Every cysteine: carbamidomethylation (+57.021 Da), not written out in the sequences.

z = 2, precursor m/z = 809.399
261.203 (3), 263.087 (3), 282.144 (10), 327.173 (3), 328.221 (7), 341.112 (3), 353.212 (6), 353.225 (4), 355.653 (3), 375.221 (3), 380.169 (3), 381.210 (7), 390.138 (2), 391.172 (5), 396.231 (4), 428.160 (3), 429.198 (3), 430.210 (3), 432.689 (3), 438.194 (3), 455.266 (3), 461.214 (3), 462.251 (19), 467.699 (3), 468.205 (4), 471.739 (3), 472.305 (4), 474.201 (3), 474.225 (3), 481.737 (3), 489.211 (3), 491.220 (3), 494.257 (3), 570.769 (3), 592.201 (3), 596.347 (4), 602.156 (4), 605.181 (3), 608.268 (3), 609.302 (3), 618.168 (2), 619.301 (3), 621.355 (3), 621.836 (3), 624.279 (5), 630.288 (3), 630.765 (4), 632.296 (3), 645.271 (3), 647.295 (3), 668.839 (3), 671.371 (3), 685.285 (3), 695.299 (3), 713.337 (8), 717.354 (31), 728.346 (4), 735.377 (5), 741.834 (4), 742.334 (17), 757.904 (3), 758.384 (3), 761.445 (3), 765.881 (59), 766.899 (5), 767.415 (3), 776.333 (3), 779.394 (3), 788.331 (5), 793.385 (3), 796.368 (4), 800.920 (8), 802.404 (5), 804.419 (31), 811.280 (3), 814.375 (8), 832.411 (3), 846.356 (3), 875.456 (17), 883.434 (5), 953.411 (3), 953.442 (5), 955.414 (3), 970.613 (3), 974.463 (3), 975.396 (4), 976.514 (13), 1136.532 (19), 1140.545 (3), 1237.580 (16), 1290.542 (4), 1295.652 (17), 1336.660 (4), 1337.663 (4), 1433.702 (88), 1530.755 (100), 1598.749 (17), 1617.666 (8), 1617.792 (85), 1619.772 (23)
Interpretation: SPPVTCTAGVWSEVK
Probability: 99%
Elemental formula: C71H112N18O23S | Calculated monoisotopic mass: 1616.7868 Da | Share of listed intensity explained: 61% | Bond coverage: 10 of 14 | Stretches of unproven order: G9-W11, E13-K15
Identified fragments:
- 282.144: b3
- 375.221: y3
- 381.210: b4
- 462.251: y4
- 619.301: y11^2
- 624.279: b6-H2O
- 630.288: int(PVTCTA)
- 668.839: y12^2
- 717.354: y13^2
- 765.881: y14^2
- 796.368: b8-H2O
- 804.419: y7
- 814.375: b8
- 875.456: y8
- 976.514: y9
- 1136.532: y10
- 1237.580: y11
- 1336.660: y12
- 1337.663: y12 13C
- 1433.702: y13
- 1530.755: y14
- 1617.792: prec

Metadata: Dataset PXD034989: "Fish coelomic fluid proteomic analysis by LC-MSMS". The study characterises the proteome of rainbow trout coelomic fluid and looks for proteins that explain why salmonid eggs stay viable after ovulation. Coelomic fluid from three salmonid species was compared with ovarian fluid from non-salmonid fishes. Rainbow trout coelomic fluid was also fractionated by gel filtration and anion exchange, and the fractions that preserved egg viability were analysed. Digestion: trypsin. Measurements were performed with timsTOF Pro as the instrument.